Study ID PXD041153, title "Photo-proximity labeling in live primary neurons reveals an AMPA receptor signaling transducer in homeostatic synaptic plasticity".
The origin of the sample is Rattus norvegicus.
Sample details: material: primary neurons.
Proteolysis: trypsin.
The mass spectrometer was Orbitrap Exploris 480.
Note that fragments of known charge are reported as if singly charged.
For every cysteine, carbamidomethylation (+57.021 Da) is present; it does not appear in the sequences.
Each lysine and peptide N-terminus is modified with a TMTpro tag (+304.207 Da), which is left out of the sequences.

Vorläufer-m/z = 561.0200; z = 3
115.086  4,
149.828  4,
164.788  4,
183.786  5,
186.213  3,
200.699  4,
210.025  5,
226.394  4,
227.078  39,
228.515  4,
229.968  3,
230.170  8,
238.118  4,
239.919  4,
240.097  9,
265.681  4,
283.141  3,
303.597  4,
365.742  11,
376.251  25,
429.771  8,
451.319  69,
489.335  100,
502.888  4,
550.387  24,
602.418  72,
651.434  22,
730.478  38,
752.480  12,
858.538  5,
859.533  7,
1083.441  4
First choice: ALIQQATTVK, almost certain, 99%
Elemental formula: C63[13C]14H135N15[15N]4O21; Theoretical neutral mass: 1680.0431 Da; Mass error: -2.9 ppm; Share of listed intensity explained: 71%; Neutral mass: 1680.038 Da; Stretches of unproven order: none
Labelled peaks:
115.086  4 ?,
149.828  4 ?,
164.788  4 ?,
183.786  5 ?,
186.213  3 ?,
200.699  4 ?,
210.025  5 ?,
226.394  4 ?,
227.078  39 ?,
228.515  4 ?,
229.968  3 ?,
230.170  8 ?,
238.118  4 ?,
239.919  4 ?,
240.097  9 ?,
265.681  4 ?,
283.141  3 ?,
303.597  4 ?,
365.742  11 ?,
376.251  25 b1,
429.771  8 ?,
451.319  69 y1,
489.335  100 b2,
502.888  4 ?,
550.387  24 y2,
602.418  72 b3,
651.434  22 y3,
730.478  38 b4,
752.480  12 y4,
858.538  5 b5,
859.533  7 ?,
1083.441  4 ?